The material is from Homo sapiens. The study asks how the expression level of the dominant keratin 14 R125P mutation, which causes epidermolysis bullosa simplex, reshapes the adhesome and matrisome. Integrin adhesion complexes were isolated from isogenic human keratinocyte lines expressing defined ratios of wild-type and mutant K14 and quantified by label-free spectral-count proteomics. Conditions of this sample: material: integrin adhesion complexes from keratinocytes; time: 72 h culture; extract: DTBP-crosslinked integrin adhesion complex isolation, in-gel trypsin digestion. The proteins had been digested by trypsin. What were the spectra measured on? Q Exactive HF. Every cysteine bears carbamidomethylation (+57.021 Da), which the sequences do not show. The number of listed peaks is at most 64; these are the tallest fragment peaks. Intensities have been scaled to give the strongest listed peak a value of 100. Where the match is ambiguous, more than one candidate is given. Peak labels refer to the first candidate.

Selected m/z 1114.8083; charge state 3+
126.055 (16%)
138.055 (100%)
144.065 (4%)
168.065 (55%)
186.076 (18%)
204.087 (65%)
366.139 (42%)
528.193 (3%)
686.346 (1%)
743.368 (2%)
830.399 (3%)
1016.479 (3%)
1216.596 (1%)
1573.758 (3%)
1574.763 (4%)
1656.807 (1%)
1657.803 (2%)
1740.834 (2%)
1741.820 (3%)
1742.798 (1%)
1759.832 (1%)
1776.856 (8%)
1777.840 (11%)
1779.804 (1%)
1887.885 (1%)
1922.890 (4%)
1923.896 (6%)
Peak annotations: oxonium HexNAc fragment = 138.055, oxonium HexNAc fragment = 144.065, oxonium HexNAc-2H2O = 168.065, oxonium HexNAc-H2O = 186.076, oxonium HexNAc = 204.087, oxonium HexHexNAc = 366.139, oxonium Hex2HexNAc = 528.193, y6+ = 686.346, y7+ = 743.368, y8+ = 830.399, y9+ = 1016.479, y11+ = 1216.596, Y0+ = 1573.758, Y0+ isotope = 1574.763, Y1+Fuc+ = 1922.890, Y1+Fuc+ isotope = 1923.896
Best candidate: N(HexNAc4Hex5Fuc1)ATASLWSGPGLEDR
Estimated confidence: 0.90
Mods: an N-glycan of composition HexNAc4Hex5Fuc1 on N1
Elemental formula: C135H216N24O73
Monoisotopic mass: 3341.3928 Da
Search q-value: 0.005
Order taken from the database: N1-A4, S5-L6, P10-R15